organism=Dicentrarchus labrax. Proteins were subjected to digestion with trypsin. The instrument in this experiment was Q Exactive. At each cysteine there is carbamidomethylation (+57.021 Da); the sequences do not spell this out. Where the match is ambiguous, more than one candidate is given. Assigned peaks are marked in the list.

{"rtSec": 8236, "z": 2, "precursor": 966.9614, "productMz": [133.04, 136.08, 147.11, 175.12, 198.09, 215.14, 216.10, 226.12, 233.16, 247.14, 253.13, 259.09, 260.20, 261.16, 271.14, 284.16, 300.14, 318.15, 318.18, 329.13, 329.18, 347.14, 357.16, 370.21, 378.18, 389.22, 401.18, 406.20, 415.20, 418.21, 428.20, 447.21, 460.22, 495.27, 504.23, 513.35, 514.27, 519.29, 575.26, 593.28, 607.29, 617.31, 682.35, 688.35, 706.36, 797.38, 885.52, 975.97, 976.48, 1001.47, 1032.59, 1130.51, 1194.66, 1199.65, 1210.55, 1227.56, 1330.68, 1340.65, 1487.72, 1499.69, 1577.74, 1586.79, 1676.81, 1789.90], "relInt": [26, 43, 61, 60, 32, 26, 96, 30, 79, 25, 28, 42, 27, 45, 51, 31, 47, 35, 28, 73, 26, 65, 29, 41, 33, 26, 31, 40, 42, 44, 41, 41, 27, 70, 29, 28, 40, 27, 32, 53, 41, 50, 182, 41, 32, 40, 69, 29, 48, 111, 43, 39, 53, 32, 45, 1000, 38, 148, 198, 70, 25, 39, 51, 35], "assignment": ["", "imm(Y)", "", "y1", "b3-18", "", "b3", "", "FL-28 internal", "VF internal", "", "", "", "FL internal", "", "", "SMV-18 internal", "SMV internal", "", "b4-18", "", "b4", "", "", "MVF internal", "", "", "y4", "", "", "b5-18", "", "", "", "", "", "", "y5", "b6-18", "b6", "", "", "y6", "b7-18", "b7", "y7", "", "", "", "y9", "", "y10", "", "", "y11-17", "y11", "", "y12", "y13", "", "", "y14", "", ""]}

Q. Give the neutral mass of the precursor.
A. Evaluating 2 × (m/z − 1.00728) gives 1931.908 Da.

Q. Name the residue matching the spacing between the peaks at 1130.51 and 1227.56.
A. The spacing comes out at 97.05. That corresponds to proline (P), residue mass 97.05.

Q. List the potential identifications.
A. GASMVFLPEGFDYIGSSR
ID confidence: 99%

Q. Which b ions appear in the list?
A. b3, b4, b6 and b7.

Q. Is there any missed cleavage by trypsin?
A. No missed sites.

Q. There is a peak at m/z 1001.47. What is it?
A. It is y9 at m/z 1001.47: the last 9 residues (GFDYIGSSR), charge 1+.